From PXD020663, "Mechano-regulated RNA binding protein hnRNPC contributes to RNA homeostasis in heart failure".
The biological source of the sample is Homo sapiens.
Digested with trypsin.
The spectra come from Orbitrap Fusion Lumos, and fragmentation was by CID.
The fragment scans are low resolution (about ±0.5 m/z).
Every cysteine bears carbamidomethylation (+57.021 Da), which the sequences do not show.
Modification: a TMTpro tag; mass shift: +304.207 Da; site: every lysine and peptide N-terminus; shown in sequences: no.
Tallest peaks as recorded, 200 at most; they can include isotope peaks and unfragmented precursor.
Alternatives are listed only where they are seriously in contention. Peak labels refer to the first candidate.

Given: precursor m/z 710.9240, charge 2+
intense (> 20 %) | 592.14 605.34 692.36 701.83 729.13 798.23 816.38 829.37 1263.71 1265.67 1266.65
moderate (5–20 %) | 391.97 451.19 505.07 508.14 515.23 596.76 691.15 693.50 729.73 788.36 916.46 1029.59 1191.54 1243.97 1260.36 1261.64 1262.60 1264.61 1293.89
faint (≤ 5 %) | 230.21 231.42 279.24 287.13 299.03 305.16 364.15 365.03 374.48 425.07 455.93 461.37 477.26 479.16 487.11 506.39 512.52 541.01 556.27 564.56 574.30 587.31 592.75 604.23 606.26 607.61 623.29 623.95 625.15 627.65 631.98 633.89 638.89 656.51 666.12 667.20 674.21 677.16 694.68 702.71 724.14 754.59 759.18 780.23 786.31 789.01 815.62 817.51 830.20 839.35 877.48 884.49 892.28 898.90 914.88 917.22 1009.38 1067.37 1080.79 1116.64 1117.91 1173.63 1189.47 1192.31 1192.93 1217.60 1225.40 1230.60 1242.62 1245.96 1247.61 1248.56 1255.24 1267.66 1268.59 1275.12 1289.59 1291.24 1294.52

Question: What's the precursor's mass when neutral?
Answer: With 1.00728 as the proton mass, (m/z − 1.00728) × 2 = 1419.833 Da.

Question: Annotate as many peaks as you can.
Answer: 451.19 (y1) | 508.14 (y2) | 605.34 (y3) | 692.36 (y4) | 829.37 (y5) | 916.46 (y6) | 1029.59 (y7) | 515.23 (y7^2) | 391.97 (b1) | 505.07 (b2) | 592.14 (b3) | 729.13 (b4) | 816.38 (b5) | 587.31 (y3-H2O) | 674.21 (y4-H2O) | 487.11 (b2-H2O) | 574.30 (b3-H2O) | 798.23 (b5-H2O) | 788.36 (a5) | 701.83 (prec-H2O^2) | 606.26 (y3 isotope) | 693.50 (y4 isotope) | 817.51 (b5 isotope) | 830.20 (y5 isotope)

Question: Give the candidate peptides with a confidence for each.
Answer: SLSHSPGK [99%]

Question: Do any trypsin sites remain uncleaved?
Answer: No, none.

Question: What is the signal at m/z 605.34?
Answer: The signal at m/z 605.34 corresponds to y3, namely the last 3 residues (PGK), charge 1+.

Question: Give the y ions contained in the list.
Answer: y1, y2, y3, y4, y5, y6 and y7.